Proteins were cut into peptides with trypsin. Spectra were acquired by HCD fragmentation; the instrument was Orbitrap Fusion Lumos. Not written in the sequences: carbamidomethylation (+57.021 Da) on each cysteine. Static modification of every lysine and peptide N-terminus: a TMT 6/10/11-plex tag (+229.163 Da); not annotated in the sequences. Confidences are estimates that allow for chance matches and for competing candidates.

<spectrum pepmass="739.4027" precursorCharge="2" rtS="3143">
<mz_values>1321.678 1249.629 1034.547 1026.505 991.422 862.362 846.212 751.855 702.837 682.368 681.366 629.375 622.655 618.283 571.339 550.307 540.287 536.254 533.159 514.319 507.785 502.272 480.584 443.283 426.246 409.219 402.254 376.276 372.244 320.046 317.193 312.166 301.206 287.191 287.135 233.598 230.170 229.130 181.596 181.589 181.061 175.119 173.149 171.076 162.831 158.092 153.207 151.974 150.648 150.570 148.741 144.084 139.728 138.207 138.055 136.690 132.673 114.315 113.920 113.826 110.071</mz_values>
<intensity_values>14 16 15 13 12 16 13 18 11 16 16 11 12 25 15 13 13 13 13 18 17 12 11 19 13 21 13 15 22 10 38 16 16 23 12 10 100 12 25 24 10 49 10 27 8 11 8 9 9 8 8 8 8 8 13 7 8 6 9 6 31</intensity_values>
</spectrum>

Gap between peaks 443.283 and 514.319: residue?
gap=71.036; residue=alanine (A); residue mass=71.037

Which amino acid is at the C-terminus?
R, arginine.

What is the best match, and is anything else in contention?
- AAAAGPEPASPPGR [0.99]

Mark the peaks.
175.119 (y1 +R); 426.246 (y4 +PPG); 681.366 (y7 +PAS); 301.206 (b1 +A); 372.244 (b2 +A); 443.283 (b3 +A); 514.319 (b4 +A); 571.339 (b5 +G); 158.092 (y1-NH3); 312.166 (y3-NH3); 409.219 (y4-NH3); 1034.547 (b10-H2O); 230.170 (whole tag)

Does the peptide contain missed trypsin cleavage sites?
No missed sites.